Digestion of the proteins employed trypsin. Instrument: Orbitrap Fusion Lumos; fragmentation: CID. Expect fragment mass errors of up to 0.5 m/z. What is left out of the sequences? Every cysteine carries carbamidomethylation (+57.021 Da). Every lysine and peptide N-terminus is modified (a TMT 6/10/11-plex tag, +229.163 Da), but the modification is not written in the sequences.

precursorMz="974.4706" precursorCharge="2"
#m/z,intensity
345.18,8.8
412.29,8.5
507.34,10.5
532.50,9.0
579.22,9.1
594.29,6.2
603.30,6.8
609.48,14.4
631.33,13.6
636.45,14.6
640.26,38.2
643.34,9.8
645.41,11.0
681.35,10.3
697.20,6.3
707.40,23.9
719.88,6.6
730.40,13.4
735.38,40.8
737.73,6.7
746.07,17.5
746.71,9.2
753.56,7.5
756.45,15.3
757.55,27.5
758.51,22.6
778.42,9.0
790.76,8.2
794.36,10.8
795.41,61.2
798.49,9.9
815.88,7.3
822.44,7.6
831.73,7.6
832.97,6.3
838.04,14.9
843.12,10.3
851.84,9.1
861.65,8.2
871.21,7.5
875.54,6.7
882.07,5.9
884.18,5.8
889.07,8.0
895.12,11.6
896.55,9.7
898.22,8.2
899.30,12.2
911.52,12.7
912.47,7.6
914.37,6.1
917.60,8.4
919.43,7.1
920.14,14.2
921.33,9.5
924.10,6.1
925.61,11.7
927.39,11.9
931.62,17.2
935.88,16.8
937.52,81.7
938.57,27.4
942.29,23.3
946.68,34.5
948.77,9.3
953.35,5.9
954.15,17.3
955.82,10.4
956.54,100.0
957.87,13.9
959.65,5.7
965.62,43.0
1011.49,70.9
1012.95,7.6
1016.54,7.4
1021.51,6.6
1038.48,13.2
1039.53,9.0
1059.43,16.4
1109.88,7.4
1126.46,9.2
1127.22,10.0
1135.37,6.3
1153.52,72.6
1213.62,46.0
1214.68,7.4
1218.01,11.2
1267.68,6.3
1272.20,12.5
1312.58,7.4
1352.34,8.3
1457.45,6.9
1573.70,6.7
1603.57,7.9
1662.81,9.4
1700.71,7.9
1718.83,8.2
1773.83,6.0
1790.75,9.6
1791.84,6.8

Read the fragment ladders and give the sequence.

From precursor m/z 974.4706 and charge 2+, the neutral mass comes to 1946.927 Da.

y-ion series, C-terminus onward, starting at 19.018 (water plus a proton):
y2 507.34: +488.32 = tentatively K(+229.16) + M, order unknown
y3 594.29: +86.95 = S
y4 681.35: +87.06 = S
y5 795.41: +114.06 = N
y7 1011.49: +216.08 = tentatively D + T, or E + S, order unknown
y8 1126.46: +114.97 = D
y9 1213.62: +87.16 = S
y10 1312.58: +98.96 = V
What remains between the final y ion and the whole peptide (MH+)? 635.35 = a gap, not read here

b ladder from the N-terminus, baseline proton = 1.007:
b1 345.18: +344.17 = D with the terminal +229.16
b3 579.22: +234.04 = tentatively A + Y, or F + S, or H + P, or M(+15.99) + S, order unknown
b4 636.45: +57.23 = G
b5 735.38: +98.93 = V
b6 822.44: +87.06 = S
b7 937.52: +115.08 = D
b8 1038.48: +100.96 = T
b9 1153.52: +115.04 = D
b10 1267.68: +114.16 = N

Partial sequence: D<234.04>GVSDTDNSS<488.32>.

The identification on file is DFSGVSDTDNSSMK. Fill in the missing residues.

FS accounts for the 234.04 gap (calc. 234.100).
MK(+229.16) accounts for the 488.32 gap (calc. 488.298).
Total: 1946.930 Da calculated, 1946.927 Da from the precursor.

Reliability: 99%
Labelled peaks: 345.18 -> b_1+, 507.34 -> y_2+, 579.22 -> b_3+, 594.29 -> y_3+, 636.45 -> b_4+, 681.35 -> y_4+, 707.40 -> a_5+, 719.88 -> y_12-H2O++, 735.38 -> b_5+, 778.42 -> y_5-NH3+, 794.36 -> a_6+, 795.41 -> y_5+, 822.44 -> b_6+, 919.43 -> b_7-H2O+, 937.52 -> b_7+, 938.57 -> b_7+ isotope, 965.62 -> p-H2O++, 1011.49 -> y_7+, 1021.51 -> b_8-NH3+, 1038.48 -> b_8+, 1039.53 -> b_8+ isotope, 1126.46 -> y_8+, 1135.37 -> b_9-H2O+, 1153.52 -> b_9+, 1213.62 -> y_9+, 1214.68 -> y_9+ isotope, 1267.68 -> b_10+, 1312.58 -> y_10+